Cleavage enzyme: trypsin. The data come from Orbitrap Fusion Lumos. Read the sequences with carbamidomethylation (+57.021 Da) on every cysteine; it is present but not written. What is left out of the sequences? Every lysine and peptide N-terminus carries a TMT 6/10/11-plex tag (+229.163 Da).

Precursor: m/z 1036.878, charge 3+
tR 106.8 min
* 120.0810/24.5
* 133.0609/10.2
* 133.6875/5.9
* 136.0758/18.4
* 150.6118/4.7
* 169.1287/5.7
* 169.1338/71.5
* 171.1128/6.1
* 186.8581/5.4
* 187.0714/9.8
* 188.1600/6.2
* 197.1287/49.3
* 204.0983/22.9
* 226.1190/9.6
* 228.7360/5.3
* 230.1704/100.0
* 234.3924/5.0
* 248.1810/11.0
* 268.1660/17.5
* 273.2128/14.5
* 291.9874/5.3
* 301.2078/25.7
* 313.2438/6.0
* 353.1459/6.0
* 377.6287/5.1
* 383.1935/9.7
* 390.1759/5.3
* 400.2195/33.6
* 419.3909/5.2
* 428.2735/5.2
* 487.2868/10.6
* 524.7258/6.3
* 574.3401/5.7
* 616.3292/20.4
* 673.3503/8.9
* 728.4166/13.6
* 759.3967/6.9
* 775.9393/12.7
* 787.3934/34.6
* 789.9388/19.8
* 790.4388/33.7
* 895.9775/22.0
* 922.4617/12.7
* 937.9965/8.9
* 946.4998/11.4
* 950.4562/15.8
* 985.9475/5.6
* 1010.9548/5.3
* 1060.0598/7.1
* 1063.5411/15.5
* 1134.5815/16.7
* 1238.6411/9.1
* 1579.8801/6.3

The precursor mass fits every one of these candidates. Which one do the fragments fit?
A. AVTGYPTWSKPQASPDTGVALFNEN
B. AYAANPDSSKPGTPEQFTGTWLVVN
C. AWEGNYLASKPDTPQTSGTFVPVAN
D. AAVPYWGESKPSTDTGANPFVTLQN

Option C.

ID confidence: 0.99
Assigned peaks: whole tag 230.17; int VP-CO 169.13; int VP 197.13; b5 787.39; b10²⁺ M+1 790.44; y4 400.22; b1 301.21; imm F 120.08; y2 204.10; b12²⁺ 895.98; b3 616.33; b10²⁺ 789.94; imm Y 136.08; int PVA 268.17; b8 1134.58; b6 950.46; b7 1063.54; a1 273.21; a6 922.46; b13²⁺ 946.50; b2 487.29; y1 133.06; y2-NH3 187.07; y4-NH3 383.19; int PQ 226.12; y22-NH3²⁺ 1238.64; b4 673.35; b13-NH3²⁺ 938.00; a5 759.40; int VA 171.11